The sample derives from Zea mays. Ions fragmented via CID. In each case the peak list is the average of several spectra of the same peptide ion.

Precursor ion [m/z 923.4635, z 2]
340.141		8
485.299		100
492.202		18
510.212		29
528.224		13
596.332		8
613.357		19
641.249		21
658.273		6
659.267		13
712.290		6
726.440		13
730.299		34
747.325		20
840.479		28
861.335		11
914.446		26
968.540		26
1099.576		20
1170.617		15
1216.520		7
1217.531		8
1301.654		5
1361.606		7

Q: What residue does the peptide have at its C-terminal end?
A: K, lysine.

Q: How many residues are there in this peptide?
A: The peptide is 16 residues long.

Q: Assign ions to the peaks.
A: 485.299 y4 | 613.357 y5 +Q | 726.440 y6 +L | 840.479 y7 +N | 968.540 y8 +Q | 1099.576 y9 +M | 1170.617 y10 +A | 1301.654 y11 +M | 747.325 b7 | 1361.606 b12 | 596.332 y5-NH3 | 340.141 b3-NH3 | 528.224 b5-NH3 | 658.273 b6-H2O | 659.267 b6-NH3 | 730.299 b7-NH3 | 861.335 b8-NH3 | 1216.520 b11-NH3 | 914.446 prec-H2O++ | 1217.531 b11-NH3 M+1

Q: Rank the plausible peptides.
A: QVESTMAMQNLQPQLK
Reliability: high, 99%

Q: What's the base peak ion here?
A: Peak at m/z 485.299, assigned y4: the last 4 residues (PQLK), charge 1+.

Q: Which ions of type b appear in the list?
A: b7 and b12.

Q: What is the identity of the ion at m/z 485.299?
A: That's y4 at m/z 485.299, in other words the last 4 residues (PQLK), charge 1+.